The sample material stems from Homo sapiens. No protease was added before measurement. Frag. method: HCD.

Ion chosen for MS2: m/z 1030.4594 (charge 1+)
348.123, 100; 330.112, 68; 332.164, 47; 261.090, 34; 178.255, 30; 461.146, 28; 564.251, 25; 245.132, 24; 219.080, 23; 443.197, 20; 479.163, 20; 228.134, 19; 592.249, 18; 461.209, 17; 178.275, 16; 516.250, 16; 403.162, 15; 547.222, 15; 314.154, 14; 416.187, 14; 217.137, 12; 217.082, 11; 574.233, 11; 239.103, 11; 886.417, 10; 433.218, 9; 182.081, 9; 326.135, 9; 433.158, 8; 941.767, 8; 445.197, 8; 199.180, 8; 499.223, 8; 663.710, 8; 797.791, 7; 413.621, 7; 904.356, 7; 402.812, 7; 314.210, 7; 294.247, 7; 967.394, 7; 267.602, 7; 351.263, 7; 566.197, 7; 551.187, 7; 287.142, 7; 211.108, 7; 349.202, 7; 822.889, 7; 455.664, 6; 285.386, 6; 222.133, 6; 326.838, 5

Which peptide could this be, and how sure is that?
MESMLISGY 99%

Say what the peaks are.
348.123 b3 | 332.164 internal SML | 261.090 b2 | 461.146 b4-H2O | 564.251 a5 | 479.163 b4 | 592.249 b5 | 461.209 internal ESML | 314.154 internal SML-H2O | 574.233 b5-H2O | 239.103 y2 | 182.081 y1 | 326.135 y3 | 314.210 internal LIS